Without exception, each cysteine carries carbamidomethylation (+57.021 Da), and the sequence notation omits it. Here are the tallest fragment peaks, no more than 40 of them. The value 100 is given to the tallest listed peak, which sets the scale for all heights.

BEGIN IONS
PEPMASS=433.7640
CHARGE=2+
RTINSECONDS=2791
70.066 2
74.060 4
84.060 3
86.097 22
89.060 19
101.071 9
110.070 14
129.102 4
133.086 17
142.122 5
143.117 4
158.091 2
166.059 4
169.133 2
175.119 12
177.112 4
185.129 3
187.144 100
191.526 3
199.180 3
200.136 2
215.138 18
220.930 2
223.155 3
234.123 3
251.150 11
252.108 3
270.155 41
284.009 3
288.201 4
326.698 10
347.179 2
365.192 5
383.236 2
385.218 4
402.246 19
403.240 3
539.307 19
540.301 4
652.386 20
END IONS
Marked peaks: 175.119 (y1 +R), 288.201 (y2 +L), 402.246 (y3 +N), 539.307 (y4 +H), 270.155 (y4++), 652.386 (y5 +L), 326.698 (y5++), 383.236 (y6++ +I), 215.138 (b2 +TI), 158.091 (y1-NH3), 385.218 (y3-NH3), 74.060 (a1), 187.144 (a2), 223.155 (int. LH-CO), 251.150 (int. LH), 252.108 (int. HN), 365.192 (int. LHN), 86.097 (imm(L/I)), 110.070 (imm(H))
Shortlist:
- TILHNLR (almost certain)
Formula: C38H67N13O10
Monoisotopic mass: 865.5134 Da
Precursor error: +0.1 ppm
Bond coverage: 6 of 6
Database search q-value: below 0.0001
Protein: Cell division protein FtsA (ftsA, A0A0H2ZPT5)
Residues: 164-170
Species: Streptococcus pneumoniae
Order not fixed by the main ion series: none

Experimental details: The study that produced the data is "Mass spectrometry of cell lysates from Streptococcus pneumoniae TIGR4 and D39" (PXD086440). The study covers Streptococcus pneumoniae TIGR4 and Streptococcus pneumoniae D39. Protease for the digest: trypsin. The mass spectrometer was Q Exactive HF.